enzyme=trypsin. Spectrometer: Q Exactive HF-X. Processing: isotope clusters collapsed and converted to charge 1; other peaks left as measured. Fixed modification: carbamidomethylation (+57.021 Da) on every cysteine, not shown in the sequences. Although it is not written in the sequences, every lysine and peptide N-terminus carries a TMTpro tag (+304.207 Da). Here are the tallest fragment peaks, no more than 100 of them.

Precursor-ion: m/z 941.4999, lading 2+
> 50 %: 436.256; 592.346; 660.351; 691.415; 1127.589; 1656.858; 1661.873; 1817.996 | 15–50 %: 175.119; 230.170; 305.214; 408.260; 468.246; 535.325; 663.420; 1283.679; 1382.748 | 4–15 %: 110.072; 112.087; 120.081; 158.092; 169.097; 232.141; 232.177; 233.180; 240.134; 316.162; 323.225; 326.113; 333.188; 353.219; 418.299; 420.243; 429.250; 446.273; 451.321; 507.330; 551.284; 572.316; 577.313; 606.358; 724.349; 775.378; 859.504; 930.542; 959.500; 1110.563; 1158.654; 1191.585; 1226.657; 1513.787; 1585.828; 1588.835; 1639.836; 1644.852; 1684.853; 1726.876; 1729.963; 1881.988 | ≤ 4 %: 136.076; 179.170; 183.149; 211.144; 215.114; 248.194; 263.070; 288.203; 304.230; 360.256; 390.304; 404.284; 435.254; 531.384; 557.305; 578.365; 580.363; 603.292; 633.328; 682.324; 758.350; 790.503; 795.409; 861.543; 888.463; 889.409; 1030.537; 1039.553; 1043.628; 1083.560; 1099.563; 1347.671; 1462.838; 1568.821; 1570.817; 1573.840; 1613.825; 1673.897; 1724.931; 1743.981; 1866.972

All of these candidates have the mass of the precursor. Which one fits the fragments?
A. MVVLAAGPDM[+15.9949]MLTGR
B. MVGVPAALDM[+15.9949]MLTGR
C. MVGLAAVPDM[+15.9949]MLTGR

B, i.e. MVGVPAALDM[+15.9949]MLTGR. The matched b and y ions number 11 for A, 16 for B and 12 for C.

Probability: 95%
Marked peaks:
Imm-R-NH3	112.087
y1-NH3	158.092
y1	175.119
y2-NH3	215.114
y2	232.141
int. PAA	240.134
intact tag	305.214
y3-NH3	316.162
y3	333.188
int. VGVP	353.219
a1	408.260
y4-NH3	429.250
b1	436.256
y4	446.273
int. PAALD	468.246
a2	507.330
b2	535.325
y5	577.313
b3	592.346
y6-CH4SO	660.351
a4	663.420
b4	691.415
y6	724.349
y7-CH4SO	775.378
b6	859.504
y8-CH4SO	888.463
b7	930.542
y9-CH4SO	959.500
y10-CH4SO	1030.537
b8	1043.628
y11-CH4SO	1127.589
b9	1158.654
y11	1191.585
y12-CH4SO	1226.657
y13-CH4SO	1283.679
y13	1347.671
y14-CH4SO	1382.748
precursor	1881.988